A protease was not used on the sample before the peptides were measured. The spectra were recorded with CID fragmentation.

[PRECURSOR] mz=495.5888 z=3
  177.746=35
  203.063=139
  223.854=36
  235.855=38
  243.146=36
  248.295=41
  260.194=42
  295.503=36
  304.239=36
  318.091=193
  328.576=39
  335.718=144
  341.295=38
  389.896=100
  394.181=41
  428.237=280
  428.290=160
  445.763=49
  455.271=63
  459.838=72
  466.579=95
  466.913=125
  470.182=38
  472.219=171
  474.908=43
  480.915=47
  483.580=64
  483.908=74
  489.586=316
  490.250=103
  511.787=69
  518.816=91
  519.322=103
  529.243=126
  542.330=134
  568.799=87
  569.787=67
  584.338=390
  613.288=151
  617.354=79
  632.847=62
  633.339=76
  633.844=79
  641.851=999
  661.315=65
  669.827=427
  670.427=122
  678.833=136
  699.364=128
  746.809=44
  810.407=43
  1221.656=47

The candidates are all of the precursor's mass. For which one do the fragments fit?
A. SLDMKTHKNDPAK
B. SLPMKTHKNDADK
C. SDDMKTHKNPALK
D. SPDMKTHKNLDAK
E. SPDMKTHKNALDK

The answer is C, SDDMKTHKNPALK. Count of matched b and y ions: 2 for A, 2 for B, 15 for C, 2 for D and 2 for E.

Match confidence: high
Explained peaks:
ion	m/z
b2	203.063
int KN	243.146
y2	260.194
b3	318.091
y6^2+	335.718
y10^3+	389.896
y11^3+	428.237
y4	428.290
y8-H2O^2+	445.763
y12^3+	466.579
y12^3+ isotope	466.913
b8^2+	472.219
p-H2O^3+	489.586
y9^2+	518.816
y9^2+ isotope	519.322
b9^2+	529.243
y5	542.330
y10^2+	584.338
b11^2+	613.288
y11-H2O^2+	632.847
y11-NH3^2+	633.339
y11-NH3^2+ isotope	633.844
y11^2+	641.851
b12-NH3^2+	661.315
b12^2+	669.827
y6	670.427
y12^2+	699.364